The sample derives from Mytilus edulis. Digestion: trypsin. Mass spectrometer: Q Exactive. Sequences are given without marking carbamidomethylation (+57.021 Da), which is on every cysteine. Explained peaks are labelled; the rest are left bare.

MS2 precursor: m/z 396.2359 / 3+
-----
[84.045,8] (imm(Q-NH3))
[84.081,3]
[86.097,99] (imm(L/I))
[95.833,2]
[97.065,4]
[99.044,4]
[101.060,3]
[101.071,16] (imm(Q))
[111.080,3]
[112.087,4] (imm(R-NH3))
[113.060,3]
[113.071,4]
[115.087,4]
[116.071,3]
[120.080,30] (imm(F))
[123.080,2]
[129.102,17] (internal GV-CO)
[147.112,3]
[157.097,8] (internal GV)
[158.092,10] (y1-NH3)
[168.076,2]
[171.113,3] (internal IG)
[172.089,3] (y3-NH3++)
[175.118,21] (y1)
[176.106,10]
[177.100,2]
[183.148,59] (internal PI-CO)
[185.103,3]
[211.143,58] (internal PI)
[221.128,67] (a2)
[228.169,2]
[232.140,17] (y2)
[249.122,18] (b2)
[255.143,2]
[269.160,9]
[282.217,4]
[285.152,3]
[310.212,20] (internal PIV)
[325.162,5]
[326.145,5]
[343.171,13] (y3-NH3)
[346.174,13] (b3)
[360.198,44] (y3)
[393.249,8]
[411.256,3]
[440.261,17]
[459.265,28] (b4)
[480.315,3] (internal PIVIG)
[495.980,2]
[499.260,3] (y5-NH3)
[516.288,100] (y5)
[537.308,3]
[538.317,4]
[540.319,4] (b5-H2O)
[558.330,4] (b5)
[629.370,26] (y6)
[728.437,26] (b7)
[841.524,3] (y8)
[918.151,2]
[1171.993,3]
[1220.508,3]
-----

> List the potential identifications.
#1 TFPIVIGVQGR (confidence 99%)

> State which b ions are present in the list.
b2, b3, b4, b5 and b7.

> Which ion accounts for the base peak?
Ion: y5. m/z: 516.288. Corresponds to the last 5 residues (GVQGR), charge 1+.

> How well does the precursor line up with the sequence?
Theory gives m/z 396.2363; the error is then -0.9 ppm.

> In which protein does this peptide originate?
CLIC2 (MEDL_67841, A0A8S3VMX2), residues 78 to 88.